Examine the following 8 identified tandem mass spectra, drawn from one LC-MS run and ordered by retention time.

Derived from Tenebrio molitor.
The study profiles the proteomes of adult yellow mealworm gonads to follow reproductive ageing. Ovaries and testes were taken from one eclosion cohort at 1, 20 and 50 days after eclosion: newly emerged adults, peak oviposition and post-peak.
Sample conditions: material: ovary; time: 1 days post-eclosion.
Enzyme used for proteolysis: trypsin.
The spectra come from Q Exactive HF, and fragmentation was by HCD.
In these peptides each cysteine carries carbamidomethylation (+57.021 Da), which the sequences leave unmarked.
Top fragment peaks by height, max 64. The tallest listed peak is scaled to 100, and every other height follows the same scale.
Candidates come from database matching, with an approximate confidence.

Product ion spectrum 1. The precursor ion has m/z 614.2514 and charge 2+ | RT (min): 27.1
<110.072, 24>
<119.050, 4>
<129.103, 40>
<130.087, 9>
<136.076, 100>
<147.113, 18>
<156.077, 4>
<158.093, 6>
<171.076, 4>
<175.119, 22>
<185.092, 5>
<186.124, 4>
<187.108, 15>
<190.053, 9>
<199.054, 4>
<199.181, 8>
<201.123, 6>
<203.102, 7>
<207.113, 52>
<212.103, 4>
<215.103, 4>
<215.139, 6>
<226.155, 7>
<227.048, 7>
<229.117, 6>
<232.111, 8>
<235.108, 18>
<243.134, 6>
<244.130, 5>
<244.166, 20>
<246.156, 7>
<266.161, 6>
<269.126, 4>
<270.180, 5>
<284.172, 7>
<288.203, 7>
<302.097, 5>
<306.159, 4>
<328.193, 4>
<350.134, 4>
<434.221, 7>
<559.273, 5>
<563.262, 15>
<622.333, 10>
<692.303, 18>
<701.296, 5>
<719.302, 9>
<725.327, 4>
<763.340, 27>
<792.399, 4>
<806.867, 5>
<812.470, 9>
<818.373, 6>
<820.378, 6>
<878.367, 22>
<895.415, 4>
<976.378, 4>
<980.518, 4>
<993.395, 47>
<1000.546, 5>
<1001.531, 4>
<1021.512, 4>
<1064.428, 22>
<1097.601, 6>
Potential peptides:
* YADDAEEQMR (99%)
Precursor error: +0.7 ppm
Backbone bonds with an ion: 9 of 9
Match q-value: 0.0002
Peak labels: 136.076 imm(Y), 158.093 y1-NH3, 175.119 y1, 207.113 a2, 235.108 b2, 302.097 int ADD, 306.159 y2, 350.134 b3, 434.221 y3, 563.262 y4, 692.303 y5, 763.340 y6, 878.367 y7, 993.395 y8, 1064.428 y9

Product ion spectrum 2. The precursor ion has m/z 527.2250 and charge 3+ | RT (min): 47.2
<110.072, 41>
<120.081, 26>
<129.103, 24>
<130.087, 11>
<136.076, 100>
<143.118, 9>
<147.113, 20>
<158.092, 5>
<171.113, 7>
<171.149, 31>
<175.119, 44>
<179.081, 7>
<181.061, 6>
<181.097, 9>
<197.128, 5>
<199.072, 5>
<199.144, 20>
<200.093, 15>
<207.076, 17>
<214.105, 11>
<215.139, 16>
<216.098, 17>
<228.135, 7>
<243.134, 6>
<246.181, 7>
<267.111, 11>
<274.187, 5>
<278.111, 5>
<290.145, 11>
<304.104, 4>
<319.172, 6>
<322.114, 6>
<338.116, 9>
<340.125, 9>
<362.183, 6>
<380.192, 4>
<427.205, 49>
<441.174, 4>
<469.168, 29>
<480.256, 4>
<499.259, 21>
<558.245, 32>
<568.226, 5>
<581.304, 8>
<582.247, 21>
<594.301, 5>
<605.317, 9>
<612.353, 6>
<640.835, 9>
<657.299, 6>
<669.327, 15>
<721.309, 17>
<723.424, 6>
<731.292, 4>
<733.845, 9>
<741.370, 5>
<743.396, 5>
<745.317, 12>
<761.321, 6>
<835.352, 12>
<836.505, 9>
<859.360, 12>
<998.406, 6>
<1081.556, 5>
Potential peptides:
* DSHEIYNYMHDR (99%)
Precursor error: +0.7 ppm
Backbone bonds with an ion: 9 of 11
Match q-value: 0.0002
Peak labels: 110.072 imm(H), 136.076 imm(Y), 158.092 y1-NH3, 175.119 y1, 214.105 y3^2, 215.139 int EI-CO, 243.134 int EI, 267.111 int HE, 278.111 int YN, 290.145 y2, 322.114 b3-H2O, 340.125 b3, 362.183 int HEI-H2O, 380.192 int HEI, 427.205 y3, 441.174 a4, 469.168 b4, 558.245 y4, 568.226 b9-H2O^2, 582.247 b5, 721.309 y5, 745.317 b6, 835.352 y6, 859.360 b7, 998.406 y7

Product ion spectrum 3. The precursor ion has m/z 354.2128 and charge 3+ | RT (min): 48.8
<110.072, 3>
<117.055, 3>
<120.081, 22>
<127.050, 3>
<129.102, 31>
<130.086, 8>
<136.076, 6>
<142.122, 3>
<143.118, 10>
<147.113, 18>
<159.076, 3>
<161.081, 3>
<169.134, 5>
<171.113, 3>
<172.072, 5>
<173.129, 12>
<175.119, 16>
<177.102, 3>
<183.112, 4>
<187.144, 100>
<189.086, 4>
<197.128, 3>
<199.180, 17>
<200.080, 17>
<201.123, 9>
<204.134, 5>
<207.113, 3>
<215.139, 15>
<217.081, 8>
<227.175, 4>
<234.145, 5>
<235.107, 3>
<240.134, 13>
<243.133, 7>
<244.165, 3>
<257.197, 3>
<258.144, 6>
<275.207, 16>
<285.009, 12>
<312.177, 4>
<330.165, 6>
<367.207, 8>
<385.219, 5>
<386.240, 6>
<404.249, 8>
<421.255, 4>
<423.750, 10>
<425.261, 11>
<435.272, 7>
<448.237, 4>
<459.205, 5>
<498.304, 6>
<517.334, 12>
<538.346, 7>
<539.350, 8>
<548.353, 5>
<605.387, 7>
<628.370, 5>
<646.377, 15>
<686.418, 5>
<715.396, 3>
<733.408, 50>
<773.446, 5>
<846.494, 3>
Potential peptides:
* TLLSEIEKK (99%)
Precursor error: -0.9 ppm
Backbone bonds with an ion: 7 of 8
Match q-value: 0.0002
Peak labels: 129.102 y1-H2O, 130.086 y1-NH3, 147.113 y1, 173.129 int LS-CO, 183.112 int LS-H2O, 187.144 a2, 189.086 int SE-CO, 197.128 b2-H2O, 199.180 int LL-CO, 201.123 int LS, 215.139 b2, 217.081 int SE, 227.175 int LL, 240.134 int EK-H2O, 243.133 int EI, 257.197 y2-H2O, 258.144 int EK, 275.207 y2, 330.165 int LSE, 367.207 y6^2, 386.240 y3-H2O, 404.249 y3, 423.750 y7^2, 459.205 int SEIE, 517.334 y4, 628.370 y5-H2O, 646.377 y5, 715.396 y6-H2O, 733.408 y6, 846.494 y7

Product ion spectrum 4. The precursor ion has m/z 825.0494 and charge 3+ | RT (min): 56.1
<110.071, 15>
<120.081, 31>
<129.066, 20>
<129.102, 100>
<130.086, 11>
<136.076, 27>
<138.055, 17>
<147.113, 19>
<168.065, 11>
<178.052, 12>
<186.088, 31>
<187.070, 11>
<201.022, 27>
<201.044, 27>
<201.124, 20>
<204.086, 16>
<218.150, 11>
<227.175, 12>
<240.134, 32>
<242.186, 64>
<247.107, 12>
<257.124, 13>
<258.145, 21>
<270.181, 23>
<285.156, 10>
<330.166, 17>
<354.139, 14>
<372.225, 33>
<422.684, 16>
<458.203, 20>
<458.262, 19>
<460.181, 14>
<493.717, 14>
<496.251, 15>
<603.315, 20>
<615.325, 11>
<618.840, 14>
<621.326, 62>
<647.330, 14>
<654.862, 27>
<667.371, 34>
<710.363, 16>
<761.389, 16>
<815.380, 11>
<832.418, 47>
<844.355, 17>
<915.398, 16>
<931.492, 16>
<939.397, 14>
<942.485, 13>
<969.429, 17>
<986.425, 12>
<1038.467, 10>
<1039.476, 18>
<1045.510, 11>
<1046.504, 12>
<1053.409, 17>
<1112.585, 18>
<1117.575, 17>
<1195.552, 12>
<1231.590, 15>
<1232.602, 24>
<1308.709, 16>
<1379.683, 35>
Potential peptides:
* QHAYSADAAAANADANVANGSGDIAK (90%)
Precursor error: -0.1 ppm
Backbone bonds with an ion: 11 of 25
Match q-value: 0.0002
Peak labels: 110.071 imm(H), 129.102 y1-H2O, 130.086 y1-NH3, 136.076 imm(Y), 147.113 y1, 201.124 y2-NH3, 218.150 y2, 257.124 int AAN, 285.156 int ANV, 422.684 b8^2, 458.203 b9^2, 493.717 b10^2, 647.330 y7, 761.389 y8, 815.380 y18^2, 832.418 y9, 844.355 b8, 915.398 b9, 931.492 y10, 986.425 b10, 1039.476 b11-H2O, 1045.510 y11, 1046.504 y11 iso1, 1231.590 y13

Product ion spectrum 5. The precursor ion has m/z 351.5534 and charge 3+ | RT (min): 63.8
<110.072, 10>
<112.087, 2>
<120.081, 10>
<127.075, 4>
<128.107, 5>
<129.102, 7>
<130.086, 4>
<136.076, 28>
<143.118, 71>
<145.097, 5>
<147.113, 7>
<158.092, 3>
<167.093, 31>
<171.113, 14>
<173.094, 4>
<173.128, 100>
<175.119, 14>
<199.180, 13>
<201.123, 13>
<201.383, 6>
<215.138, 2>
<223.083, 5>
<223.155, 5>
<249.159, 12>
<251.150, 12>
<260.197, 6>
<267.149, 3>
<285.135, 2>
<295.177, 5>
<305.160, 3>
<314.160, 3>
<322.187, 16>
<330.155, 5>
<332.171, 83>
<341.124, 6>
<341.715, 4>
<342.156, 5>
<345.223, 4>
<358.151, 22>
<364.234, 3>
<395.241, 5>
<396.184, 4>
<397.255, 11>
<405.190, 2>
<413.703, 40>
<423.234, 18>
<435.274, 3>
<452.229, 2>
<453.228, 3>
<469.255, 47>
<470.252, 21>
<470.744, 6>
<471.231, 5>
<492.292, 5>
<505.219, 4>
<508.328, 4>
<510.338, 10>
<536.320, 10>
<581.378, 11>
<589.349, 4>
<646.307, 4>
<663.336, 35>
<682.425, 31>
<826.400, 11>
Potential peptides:
* SLGITALHIK (99%)
Precursor error: -0.6 ppm
Backbone bonds with an ion: 7 of 9
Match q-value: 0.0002
Peak labels: 110.072 imm(H), 129.102 y1-H2O, 130.086 y1-NH3, 147.113 y1, 173.128 a2, 201.123 b2, 260.197 y2, 322.187 int ALH, 341.715 y6^2, 364.234 int LHI, 397.255 y3, 423.234 int TALH, 435.274 int ALHI, 510.338 y4, 581.378 y5, 682.425 y6

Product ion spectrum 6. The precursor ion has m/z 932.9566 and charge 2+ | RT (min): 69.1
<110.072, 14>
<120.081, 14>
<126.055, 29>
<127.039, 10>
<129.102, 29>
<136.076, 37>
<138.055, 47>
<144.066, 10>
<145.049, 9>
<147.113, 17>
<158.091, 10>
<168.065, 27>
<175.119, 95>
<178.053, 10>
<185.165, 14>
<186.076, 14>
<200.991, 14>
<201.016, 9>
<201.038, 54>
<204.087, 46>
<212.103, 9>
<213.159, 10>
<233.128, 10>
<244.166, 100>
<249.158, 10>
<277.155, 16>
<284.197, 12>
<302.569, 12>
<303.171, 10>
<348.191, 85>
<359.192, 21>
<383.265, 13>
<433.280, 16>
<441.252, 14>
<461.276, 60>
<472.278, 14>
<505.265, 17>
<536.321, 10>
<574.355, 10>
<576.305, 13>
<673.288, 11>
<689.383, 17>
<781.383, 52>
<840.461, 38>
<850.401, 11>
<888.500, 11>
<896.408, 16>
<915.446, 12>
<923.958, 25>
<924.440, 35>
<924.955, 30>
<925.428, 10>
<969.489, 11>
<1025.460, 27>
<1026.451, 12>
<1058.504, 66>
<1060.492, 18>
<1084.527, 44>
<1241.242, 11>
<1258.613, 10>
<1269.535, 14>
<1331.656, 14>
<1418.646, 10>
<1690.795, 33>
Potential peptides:
* VLLNREDEDFSSAVDR (90%)
Precursor error: +1.3 ppm
Backbone bonds with an ion: 6 of 15
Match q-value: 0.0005
Peak labels: 120.081 imm(F), 158.091 y1-NH3, 175.119 y1, 185.165 a2, 213.159 b2, 781.383 y7, 840.461 b7, 896.408 y8, 923.958 precursor-H2O^2, 924.440 precursor-NH3^2, 969.489 b8, 1025.460 y9, 1084.527 b9, 1269.535 y11, 1690.795 b15

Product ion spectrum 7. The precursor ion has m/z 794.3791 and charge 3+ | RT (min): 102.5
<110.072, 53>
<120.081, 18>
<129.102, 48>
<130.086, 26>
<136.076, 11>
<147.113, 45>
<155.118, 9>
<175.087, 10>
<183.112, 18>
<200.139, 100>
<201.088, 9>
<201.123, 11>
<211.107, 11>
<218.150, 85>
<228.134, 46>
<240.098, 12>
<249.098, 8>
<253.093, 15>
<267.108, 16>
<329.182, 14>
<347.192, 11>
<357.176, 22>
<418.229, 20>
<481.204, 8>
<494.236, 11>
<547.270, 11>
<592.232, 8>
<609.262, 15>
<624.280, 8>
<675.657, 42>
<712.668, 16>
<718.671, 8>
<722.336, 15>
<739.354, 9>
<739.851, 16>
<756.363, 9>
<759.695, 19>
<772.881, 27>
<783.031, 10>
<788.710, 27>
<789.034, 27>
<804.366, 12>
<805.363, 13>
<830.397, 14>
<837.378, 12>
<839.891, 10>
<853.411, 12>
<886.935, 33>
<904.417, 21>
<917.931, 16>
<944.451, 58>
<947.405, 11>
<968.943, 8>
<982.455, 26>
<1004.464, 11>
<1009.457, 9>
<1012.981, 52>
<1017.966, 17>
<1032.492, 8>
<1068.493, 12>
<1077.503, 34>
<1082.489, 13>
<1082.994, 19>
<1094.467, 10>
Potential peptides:
* NLEHDLDNIREQVEEEAEAK (99%)
Precursor error: +0.5 ppm
Backbone bonds with an ion: 16 of 19
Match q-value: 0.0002
Peak labels: 110.072 imm(H), 129.102 y1-H2O, 130.086 y1-NH3, 147.113 y1, 200.139 a2, 201.088 int EA, 201.123 y2-NH3, 211.107 b2-NH3, 218.150 y2, 228.134 b2, 249.098 int EH-H2O, 253.093 int HD, 267.108 int EH, 329.182 a3, 347.192 y3, 357.176 b3, 418.229 y4, 481.204 int HDLD, 494.236 b4, 547.270 y5, 592.232 b5-NH3, 609.262 b5, 675.657 y17^3, 718.671 y18^3, 739.354 b12^2, 739.851 b12^2 iso1, 756.363 y19^3, 772.881 y13^2, 788.710 precursor-NH3^3, 805.363 y7, 830.397 y14^2, 837.378 b7, 853.411 b14^2, 886.935 y15^2, 904.417 y8, 917.931 b15^2, 944.451 y16^2, 982.455 b16^2, 1004.464 y17-NH3^2, 1009.457 b17-NH3^2, 1012.981 y17^2, 1017.966 b17^2, 1032.492 y9, 1068.493 y18-H2O^2, 1077.503 y18^2, 1082.489 b18^2, 1082.994 b18^2 iso1

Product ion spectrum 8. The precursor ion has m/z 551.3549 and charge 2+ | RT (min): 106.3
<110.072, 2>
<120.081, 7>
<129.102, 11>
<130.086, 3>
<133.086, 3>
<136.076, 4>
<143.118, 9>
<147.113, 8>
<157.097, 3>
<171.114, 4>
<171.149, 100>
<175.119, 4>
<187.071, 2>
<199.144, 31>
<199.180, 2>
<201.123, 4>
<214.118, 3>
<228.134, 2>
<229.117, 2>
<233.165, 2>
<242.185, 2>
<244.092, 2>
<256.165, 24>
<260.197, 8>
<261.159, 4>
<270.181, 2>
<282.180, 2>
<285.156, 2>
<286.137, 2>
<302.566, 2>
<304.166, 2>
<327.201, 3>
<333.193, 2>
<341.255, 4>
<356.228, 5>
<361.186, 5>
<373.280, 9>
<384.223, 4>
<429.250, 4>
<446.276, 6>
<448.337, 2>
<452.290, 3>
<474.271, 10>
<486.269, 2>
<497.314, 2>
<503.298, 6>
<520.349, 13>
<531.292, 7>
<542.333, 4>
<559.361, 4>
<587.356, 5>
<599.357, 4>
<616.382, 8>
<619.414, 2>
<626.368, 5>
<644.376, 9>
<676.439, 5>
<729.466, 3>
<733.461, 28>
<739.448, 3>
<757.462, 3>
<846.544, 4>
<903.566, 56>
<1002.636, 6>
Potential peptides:
* VVGLGGVFLLK (99%)
Precursor error: -0.5 ppm
Backbone bonds with an ion: 10 of 10
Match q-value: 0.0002
Peak labels: 120.081 imm(F), 129.102 y1-H2O, 130.086 y1-NH3, 143.118 int GL-CO, 147.113 y1, 157.097 int VG, 171.114 int GL, 171.149 a2, 199.144 b2, 214.118 int GGV, 228.134 int GLG, 233.165 int FL-CO, 242.185 y2-H2O, 256.165 b3, 260.197 y2, 261.159 int FL, 270.181 int VGL, 285.156 int GLGG, 304.166 int GVF, 327.201 int VGLG, 361.186 int GGVF, 373.280 y3, 452.290 y9^2, 520.349 y4, 619.414 y5, 676.439 y6, 733.461 y7, 846.544 y8, 903.566 y9, 1002.636 y10